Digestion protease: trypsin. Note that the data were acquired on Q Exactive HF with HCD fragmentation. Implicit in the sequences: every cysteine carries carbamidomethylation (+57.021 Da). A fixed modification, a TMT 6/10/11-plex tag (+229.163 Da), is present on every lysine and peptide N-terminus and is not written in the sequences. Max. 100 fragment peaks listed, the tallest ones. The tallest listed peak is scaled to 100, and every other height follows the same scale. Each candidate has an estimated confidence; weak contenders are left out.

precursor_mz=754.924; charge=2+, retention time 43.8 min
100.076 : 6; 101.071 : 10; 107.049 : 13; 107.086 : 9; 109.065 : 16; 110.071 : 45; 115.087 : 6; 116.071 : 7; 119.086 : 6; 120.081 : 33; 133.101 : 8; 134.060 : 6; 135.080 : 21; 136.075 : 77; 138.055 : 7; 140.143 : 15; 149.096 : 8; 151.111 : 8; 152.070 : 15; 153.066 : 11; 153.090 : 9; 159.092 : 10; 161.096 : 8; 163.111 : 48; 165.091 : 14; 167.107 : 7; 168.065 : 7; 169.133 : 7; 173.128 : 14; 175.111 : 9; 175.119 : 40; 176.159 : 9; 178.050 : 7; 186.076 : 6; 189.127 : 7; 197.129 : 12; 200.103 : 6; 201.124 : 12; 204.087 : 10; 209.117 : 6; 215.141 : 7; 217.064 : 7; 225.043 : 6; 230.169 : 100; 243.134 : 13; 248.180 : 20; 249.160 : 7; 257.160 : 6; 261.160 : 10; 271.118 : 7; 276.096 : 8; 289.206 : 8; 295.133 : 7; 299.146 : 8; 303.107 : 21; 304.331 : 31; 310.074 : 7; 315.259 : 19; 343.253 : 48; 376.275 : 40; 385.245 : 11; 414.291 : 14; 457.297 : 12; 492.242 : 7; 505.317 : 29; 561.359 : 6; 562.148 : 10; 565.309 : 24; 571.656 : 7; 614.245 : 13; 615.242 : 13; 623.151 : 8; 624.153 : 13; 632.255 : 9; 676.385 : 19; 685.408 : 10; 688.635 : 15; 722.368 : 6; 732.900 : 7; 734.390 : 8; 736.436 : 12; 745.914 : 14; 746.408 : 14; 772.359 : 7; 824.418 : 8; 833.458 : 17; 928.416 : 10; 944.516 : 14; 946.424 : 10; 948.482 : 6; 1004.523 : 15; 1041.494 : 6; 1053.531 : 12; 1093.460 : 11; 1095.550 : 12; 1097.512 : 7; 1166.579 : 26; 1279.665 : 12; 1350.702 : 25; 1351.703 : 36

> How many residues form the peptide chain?
Residues: 9.

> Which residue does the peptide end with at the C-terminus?
Lysine (K).

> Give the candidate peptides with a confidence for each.
LAFDVNDEK [0.99]

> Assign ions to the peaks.
120.081: imm(F) | 230.169: cleaved tag | 315.259: a1 | 343.253: b1 | 376.275: y1 | 414.291: b2 | 505.317: y2 | 561.359: b3 | 676.385: b4 | 734.390: y4 | 745.914: parent-H2O(2+) | 746.408: parent-NH3(2+) | 833.458: y5 | 948.482: y6 | 1004.523: b7 | 1095.550: y7 | 1166.579: y8

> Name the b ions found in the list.
b1, b2, b3, b4 and b7.

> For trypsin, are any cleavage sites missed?
There are none.